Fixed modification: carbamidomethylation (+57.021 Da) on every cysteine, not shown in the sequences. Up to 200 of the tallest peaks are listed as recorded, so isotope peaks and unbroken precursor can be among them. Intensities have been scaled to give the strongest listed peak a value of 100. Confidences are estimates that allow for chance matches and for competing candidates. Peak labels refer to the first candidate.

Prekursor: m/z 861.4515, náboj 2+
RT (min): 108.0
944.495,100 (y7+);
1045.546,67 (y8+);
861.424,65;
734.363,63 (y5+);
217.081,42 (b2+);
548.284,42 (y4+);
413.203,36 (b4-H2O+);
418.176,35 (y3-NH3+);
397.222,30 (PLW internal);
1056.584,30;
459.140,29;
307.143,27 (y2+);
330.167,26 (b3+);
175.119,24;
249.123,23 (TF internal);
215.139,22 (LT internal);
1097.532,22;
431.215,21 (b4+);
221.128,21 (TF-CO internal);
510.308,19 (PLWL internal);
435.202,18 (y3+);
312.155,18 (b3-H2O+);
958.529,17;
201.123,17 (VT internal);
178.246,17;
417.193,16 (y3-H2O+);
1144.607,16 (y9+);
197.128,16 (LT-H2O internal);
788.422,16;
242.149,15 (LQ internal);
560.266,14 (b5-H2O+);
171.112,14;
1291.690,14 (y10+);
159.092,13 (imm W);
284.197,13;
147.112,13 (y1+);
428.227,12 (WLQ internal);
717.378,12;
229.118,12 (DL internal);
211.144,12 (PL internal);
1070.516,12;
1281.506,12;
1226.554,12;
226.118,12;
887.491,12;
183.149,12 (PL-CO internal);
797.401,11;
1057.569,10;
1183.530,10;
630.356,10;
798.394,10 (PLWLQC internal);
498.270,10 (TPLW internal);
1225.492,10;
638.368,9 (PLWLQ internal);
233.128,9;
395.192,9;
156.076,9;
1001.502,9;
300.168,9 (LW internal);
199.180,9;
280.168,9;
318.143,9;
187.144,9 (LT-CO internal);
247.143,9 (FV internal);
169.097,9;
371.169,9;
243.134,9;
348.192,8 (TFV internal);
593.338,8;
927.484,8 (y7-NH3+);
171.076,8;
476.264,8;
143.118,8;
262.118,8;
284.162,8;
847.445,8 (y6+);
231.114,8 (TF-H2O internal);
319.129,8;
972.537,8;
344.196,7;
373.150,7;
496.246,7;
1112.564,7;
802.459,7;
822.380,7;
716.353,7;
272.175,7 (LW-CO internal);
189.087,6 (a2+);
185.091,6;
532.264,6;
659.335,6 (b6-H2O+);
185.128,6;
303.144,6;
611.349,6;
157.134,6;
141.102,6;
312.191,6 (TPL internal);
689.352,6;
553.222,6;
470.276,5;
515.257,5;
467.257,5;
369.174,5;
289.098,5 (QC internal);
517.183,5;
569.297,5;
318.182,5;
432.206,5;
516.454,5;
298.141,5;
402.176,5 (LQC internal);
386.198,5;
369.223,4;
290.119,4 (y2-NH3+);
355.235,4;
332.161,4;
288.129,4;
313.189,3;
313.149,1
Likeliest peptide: TDLTFVTPLWLQCK (0.99)
Modifications: only the fixed ones | Chemical formula: C80H124N18O22S | Mass error: +1.5 ppm | Cleavages seen: 12 of 13 | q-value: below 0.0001 | Residues whose order the peaks leave open: T1-D2

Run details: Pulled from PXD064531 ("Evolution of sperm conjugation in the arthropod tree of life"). Experimental condition: organism: Cuerna striata; material: spermatostyles (pooled from several males); extract: SDS-PAGE gel slice, in-gel tryptic digest; fraction: gel slice 2. Protease for the digest: trypsin. Mass spectrometer used: Orbitrap Fusion Lumos.